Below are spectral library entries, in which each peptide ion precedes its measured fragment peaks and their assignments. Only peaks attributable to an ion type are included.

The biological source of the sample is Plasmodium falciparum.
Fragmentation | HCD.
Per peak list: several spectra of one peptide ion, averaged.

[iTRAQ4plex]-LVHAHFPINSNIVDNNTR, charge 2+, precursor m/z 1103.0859
110.072|30 imm H
145.109|27 whole tag
158.093|4 y1-NH3
175.119|14 y1
181.109|5 internal-HA-CO
202.083|7 internal-NS
209.104|17 internal-HA
209.140|6 internal-VH-CO
229.094|17 internal-NN
230.199|8 a1
237.136|5 internal-VH
257.140|9 internal-HF-CO
258.193|23 b1
276.167|4 y2
285.135|9 internal-HF
308.172|6 internal-VHA
316.128|4 internal-NSN
325.188|6 internal-PIN
329.267|4 a2
346.164|5 internal-HAH
356.173|7 internal-AHF
357.263|32 b2
373.183|4 y3-NH3
390.210|4 y3
466.327|38 a3
487.228|10 y4-NH3
493.231|4 internal-HAHF
494.322|62 b3
504.254|100 y4
526.265|6 internal-PINSN
537.365|9 a4
565.359|68 b4
602.254|5 y5-NH3
619.281|10 y5
639.351|7 internal-PINSNI
674.424|35 a5
702.419|45 b5
718.350|7 y6
821.493|19 a6
831.432|5 y7
849.489|24 b6
924.961|5 y16(2+)
945.474|4 y8
1032.510|7 y9
1146.557|6 y10
1259.634|7 y11
1339.668|10 y12-NH3
1356.689|63 y12
1486.731|4 y13-NH3
1503.767|8 y13
1640.823|16 y14
1711.855|8 y15
Confidence: 0.99

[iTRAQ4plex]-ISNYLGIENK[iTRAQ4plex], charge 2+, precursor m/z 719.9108
136.076|22 imm Y
145.107|22 whole tag
258.193|6 b1
291.215|58 y1
388.232|28 y2-NH3
405.258|74 y2
441.259|10 b3-H2O
459.268|42 b3
490.782|5 y7(2+)
516.290|24 y3-H2O
534.301|54 y3
594.337|69 a4
622.331|100 b4
647.384|19 y4
686.395|8 y5-H2O
687.381|5 y5-NH3
704.406|93 y5
710.904|12 precursor-H2O(2+)
711.400|33 precursor-NH3(2+)
735.416|24 b5
792.436|23 b6
817.490|41 y6
905.521|7 b7
1181.626|10 y9
Confidence: 0.99

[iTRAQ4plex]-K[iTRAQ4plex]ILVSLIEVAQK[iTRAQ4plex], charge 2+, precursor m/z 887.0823
145.108|21 whole tag
201.123|8 internal-SL
274.187|6 y1-NH3
291.215|100 y1
401.263|25 y2-H2O
402.246|59 y2-NH3
417.305|26 b1
419.273|20 y2
490.310|85 y3
502.397|25 a2
528.379|10 b7(2+)
530.389|40 b2
589.379|53 y4
592.896|20 b8(2+)
615.479|10 a3
643.474|77 b3
700.413|7 y5-H2O
714.549|13 a4
718.422|25 y5
742.542|59 b4
811.565|24 b5-H2O
829.575|13 b5
831.505|16 y6
878.577|9 precursor-NH3(2+)
924.647|13 b6-H2O
942.659|10 b6
944.589|9 y7
1031.619|20 y8
Confidence: 0.99

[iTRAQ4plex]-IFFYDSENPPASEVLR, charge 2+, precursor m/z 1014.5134
136.076|19 imm Y
145.108|55 whole tag
158.092|4 y1-NH3
169.097|3 internal-PA
175.119|25 y1
212.103|4 internal-NP
230.198|20 a1
256.129|4 internal-PAS
258.193|36 b1
266.150|6 internal-PPA
267.149|4 internal-FF-CO
288.203|5 y2
295.144|3 internal-FF
353.182|4 internal-PPAS
377.268|4 a2
387.272|14 y3
405.262|31 b2
482.225|7 internal-PPASE
484.241|3 internal-PASEV
516.316|5 y4
524.336|39 a3
552.331|46 b3
581.294|9 internal-PPASEV
603.348|9 y5
674.384|5 y6
687.400|11 a4
715.395|12 b4
771.438|20 y7
830.421|32 b5
850.478|6 y8-H2O
851.464|17 y8-NH3
868.489|100 y8
899.441|4 b6-H2O
917.457|6 b6
965.508|6 y9-NH3
982.532|29 y9
1028.485|6 b7-H2O
1046.493|6 b7
1111.574|8 y10
1160.539|11 b8
1181.583|3 y11-NH3
1198.604|34 y11
1313.634|18 y12
1476.697|13 y13
1623.766|8 y14
Confidence: 0.99

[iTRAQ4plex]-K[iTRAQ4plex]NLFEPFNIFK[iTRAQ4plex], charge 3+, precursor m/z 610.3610
145.109|25 whole tag
266.178|13 b2(2+)
291.215|98 y1
322.720|24 b3(2+)
396.254|21 b4(2+)
438.284|100 y2
460.775|63 b5(2+)
509.302|55 b6(2+)
531.350|20 b2
551.368|31 y3
639.858|16 b8(2+)
644.434|21 b3
665.410|51 y4
791.503|17 b4
812.482|14 y5
909.530|21 y6
920.544|27 b5
Confidence: 0.99